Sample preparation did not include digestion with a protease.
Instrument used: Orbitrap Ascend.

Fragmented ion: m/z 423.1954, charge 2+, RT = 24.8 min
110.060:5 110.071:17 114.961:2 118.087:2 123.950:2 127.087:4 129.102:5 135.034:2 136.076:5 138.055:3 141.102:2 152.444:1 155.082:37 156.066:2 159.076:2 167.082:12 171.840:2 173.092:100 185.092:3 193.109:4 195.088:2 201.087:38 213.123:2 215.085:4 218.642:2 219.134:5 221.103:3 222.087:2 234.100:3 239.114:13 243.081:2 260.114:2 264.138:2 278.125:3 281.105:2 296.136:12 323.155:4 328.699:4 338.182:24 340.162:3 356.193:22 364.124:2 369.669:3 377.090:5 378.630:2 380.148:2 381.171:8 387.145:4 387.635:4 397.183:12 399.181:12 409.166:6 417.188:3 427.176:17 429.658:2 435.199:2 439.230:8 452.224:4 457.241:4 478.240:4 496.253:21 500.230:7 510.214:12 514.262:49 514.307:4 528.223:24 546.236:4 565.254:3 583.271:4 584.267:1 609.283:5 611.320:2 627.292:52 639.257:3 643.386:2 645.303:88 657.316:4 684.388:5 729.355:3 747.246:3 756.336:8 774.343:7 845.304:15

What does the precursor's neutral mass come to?
With 1.00728 as the proton mass, (m/z − 1.00728) × 2 = 844.376 Da.

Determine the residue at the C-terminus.
V, that is, valine.

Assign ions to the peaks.
imm H at 110.071, y1 at 118.087, internal-GT at 159.076, a2 at 173.092, b2 at 201.087, y2 at 219.134, internal-TH-H2O at 221.103, internal-TH at 239.114, internal-GTH-H2O at 278.125, internal-GTH at 296.136, y6(2+) at 323.155, y3-H2O at 338.182, internal-THT at 340.162, y3 at 356.193, internal-GTHT at 397.183, internal-MGTH at 427.176, y4-H2O at 439.230, y4 at 457.241, y5-H2O at 496.253, y5 at 514.262, y6-H2O at 627.292, y6 at 645.303, y7-H2O at 756.336, y7 at 774.343

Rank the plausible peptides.
AEMGTHTV 0.99